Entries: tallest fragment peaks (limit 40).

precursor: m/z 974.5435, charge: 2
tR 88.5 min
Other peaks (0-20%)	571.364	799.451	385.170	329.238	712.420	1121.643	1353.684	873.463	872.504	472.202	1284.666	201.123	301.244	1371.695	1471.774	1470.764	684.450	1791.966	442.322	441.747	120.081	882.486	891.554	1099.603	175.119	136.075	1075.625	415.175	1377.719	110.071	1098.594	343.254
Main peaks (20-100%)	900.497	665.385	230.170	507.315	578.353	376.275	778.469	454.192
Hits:
  (tmt)-VLELYLDLLSQPC(cam)R [strong]
PTMs: a TMT 6/10/11-plex tag on the N-terminus and carbamidomethylation on C13
Chemical formula: C85[13C]4H147N20[15N]O25S
Monoisotopic mass: 1947.0702 Da
Error: +1.1 ppm
Intensity explained: 24%
Bonds covered: 6 of 13
Protein: Glutathione S-transferase theta-1 (Gstt1, Q64471)
Species: Mus musculus
Precursor neutral mass: 1947.072 Da
Fragment assignments:
y1 175.12
y7 873.46
y11 1377.72
b1 329.24
b2 442.32
b3 571.36
b4 684.45
b7 1075.63
y3-NH3 415.18
a1 301.24
Y immonium 136.08
cleaved tag 230.17

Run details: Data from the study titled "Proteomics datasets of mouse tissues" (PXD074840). Organism: Mus musculus. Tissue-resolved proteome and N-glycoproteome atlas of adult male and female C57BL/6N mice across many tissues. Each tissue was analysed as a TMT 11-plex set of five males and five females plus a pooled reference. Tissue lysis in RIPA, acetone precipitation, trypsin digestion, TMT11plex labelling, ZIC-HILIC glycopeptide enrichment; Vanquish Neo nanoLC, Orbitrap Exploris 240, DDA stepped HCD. Experimental condition: strain: C57BL/6N; sex: male and female mixed in TMT set. The peptides come from proteins digested with trypsin. MS/MS on Orbitrap Exploris 240, fragmentation by HCD.